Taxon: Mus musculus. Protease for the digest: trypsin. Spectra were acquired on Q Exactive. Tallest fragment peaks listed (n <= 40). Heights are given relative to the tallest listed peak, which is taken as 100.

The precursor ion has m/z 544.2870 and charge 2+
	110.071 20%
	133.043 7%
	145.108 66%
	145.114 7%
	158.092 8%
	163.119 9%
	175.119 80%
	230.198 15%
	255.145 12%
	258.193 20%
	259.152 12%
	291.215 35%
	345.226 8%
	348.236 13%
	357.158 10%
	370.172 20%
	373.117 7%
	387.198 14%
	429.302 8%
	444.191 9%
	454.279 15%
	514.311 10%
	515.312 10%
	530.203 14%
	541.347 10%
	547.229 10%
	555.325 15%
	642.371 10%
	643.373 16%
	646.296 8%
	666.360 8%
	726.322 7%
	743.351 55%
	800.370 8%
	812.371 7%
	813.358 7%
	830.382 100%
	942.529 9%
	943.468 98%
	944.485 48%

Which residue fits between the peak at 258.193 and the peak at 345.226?
The difference is 87.033, which corresponds to serine (S), residue mass 87.032.

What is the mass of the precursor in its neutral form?
1086.559 Da, calculated as (m/z − 1.00728) × 2.

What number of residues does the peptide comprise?
8 residues long.

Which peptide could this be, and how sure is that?
(itraq4)-ISPVC(cam)PDR
Estimated confidence: almost certain

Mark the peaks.
  133.04 imm. C(cam)
  145.11 whole tag
  158.09 y1-NH3
  175.12 y1
  230.20 a1
  258.19 b1
  345.23 b2
  357.16 internal-PVC(cam)
  370.17 y3-NH3
  373.12 internal-C(cam)PD
  387.20 y3
  444.19 internal-SPVC(cam)
  530.20 y4-NH3
  541.35 b4
  547.23 y4
  646.30 y5
  726.32 y6-NH3
  743.35 y6
  812.37 y7-H2O
  813.36 y7-NH3
  830.38 y7

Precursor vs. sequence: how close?
Against the calculated m/z of 544.2880, the error is -1.8 ppm.

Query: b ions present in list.
b1, b2 and b4.

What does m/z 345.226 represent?
The annotation at m/z 345.226 is b2, which stands for the first 2 residues (IS), charge 1+.

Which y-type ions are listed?
y1, y3, y4, y5, y6 and y7.